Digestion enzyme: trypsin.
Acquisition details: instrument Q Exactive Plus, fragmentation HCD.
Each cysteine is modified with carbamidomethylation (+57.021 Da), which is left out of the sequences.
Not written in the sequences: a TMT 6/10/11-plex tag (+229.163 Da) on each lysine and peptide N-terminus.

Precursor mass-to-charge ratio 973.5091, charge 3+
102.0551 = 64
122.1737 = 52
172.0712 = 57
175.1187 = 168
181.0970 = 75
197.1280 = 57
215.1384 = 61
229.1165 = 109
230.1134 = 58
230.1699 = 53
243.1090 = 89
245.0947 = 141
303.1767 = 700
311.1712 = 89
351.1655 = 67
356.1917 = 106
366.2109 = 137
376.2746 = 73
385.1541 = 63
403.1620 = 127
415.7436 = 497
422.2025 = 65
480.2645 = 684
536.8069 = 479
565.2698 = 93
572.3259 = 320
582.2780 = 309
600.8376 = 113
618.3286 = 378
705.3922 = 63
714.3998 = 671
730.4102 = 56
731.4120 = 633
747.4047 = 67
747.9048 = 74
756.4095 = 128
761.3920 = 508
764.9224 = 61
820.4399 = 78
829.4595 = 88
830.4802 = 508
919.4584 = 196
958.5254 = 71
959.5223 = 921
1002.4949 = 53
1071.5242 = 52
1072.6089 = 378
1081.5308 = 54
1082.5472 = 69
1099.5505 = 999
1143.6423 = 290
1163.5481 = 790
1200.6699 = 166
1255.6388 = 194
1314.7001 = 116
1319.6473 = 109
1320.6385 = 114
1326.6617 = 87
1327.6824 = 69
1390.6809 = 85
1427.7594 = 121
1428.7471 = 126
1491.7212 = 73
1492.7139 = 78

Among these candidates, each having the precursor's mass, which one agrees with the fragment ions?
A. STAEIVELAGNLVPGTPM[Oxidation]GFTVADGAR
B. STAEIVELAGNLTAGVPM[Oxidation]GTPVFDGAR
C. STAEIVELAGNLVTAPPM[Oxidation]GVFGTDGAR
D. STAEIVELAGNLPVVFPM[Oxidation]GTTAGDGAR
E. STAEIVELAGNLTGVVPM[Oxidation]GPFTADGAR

Option B: STAEIVELAGNLTAGVPM[Oxidation]GTPVFDGAR.

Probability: 0.99
Explained peaks: 175.1187: y1; 303.1767: y3; 565.2698: y5; 761.3920: y7; 919.4584: y9; 1163.5481: y11; 582.2780: y11++; 1319.6473: y13; 1390.6809: y14; 1491.7212: y15; 618.3286: b4; 731.4120: b5; 830.4802: b6; 959.5223: b7; 1072.6089: b8; 1143.6423: b9; 1200.6699: b10; 1314.7001: b11; 1002.4949: y10-CH4SO; 1099.5505: y11-CH4SO; 1255.6388: y13-CH4SO; 172.0712: GN internal; 197.1280: VP internal; 215.1384: LT internal; 229.1165: VE internal; 230.1134: TAG internal; 243.1090: AGN internal; 245.0947: PM[Oxidation] internal; 356.1917: LAGN internal; 403.1620: PM[Oxidation]GT internal; 102.0551: imm E; 230.1699: whole tag; 1492.7139: y15 isotope